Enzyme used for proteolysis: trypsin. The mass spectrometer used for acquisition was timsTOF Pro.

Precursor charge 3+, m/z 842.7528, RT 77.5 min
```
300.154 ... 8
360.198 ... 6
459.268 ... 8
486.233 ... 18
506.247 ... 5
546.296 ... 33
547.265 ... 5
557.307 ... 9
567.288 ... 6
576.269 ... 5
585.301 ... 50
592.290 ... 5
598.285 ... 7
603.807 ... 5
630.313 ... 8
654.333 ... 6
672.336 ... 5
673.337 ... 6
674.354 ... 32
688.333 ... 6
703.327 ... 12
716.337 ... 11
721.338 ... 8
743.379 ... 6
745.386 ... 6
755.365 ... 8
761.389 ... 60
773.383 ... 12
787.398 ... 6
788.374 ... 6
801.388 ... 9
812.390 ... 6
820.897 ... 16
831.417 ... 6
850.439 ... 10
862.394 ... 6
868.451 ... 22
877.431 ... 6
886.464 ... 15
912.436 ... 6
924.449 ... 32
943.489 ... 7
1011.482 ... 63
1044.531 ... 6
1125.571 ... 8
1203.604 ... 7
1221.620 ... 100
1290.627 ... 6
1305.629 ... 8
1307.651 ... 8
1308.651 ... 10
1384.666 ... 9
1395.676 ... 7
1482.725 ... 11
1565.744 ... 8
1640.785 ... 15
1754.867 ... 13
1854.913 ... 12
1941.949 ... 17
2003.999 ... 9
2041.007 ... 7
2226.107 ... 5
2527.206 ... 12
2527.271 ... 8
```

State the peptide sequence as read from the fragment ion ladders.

The precursor at m/z 842.7528 with charge 3+ has a neutral mass of 2525.237 Da.

y series, C-terminal residue first, counted from water plus a proton (19.018):
y ion 360.198: +341.180 = a gap of unknown composition
y ion 459.268: +99.070 = V
y ion 546.296: +87.028 = S
y ion 674.354: +128.058 = Q
y ion 761.389: +87.035 = S
y ion 924.449: +163.060 = Y
y ion 1011.482: +87.033 = S
y ion 1221.620: +210.138 = a gap (could be L/I + P, in either order)
y ion 1308.651: +87.031 = S
y ion 1395.676: +87.025 = S
y ion 1482.725: +87.049 = S
y ion 1640.785: +158.060 = a gap (could be A + S, or G + T, in either order)
y ion 1854.913: +214.128 = a gap (could be L/I + T, in either order)
y ion 1941.949: +87.036 = S
y ion 2041.007: +99.058 = V
Taking the last y ion from MH+ leaves 485.24 = a gap of unknown composition

b-ion ladder, read starting at the N-terminus, from a single proton (1.007):
b ion 300.154: +299.147 = a gap (could be L/I + W, in either order)
b ion 486.233: +186.079 = W
b ion 585.301: +99.068 = V
b ion 672.336: +87.035 = S
b ion 773.383: +101.047 = T
b ion 886.464: +113.081 = L/I
b ion 943.489: +57.025 = G
b ion 1044.531: +101.042 = T
b ion 1305.629: +261.098 = a gap (could be C(+57.02) + T, or F + N, or M(+15.99) + N, in either order)

So far the sequence reads [gap 299.147]WVSTLGTSSS[gap 210.138]SYSQSV[gap 341.180], with masses in place of the unread parts. Any L could be I.

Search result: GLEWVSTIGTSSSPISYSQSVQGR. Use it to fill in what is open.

Gap 299.147 -> GLE (299.148)
Gap 210.138 -> PI (210.137)
Gap 341.180 -> QGR (341.181)
Whole peptide: calculated 2525.240 Da, measured 2525.237.

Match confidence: 0.99
Peak annotations:
360.198: y3
459.268: y4
546.296: y5
674.354: y6
761.389: y7
924.449: y8
1011.482: y9
506.247: y9 2+
1221.620: y11
1308.651: y12
1395.676: y13
1482.725: y14
1640.785: y16
820.897: y16 2+
877.431: y17 2+
1854.913: y18
1941.949: y19
2041.007: y20
300.154: b3
486.233: b4
585.301: b5
672.336: b6
773.383: b7
886.464: b8
943.489: b9
1044.531: b10
1305.629: b13
743.379: y7-H2O
1203.604: y11-H2O
1290.627: y12-H2O
1565.744: y15-H2O
812.390: y16-NH3 2+
567.288: b5-H2O
755.365: b7-H2O
868.451: b8-H2O
1384.666: b14-H2O
557.307: a5
745.386: a7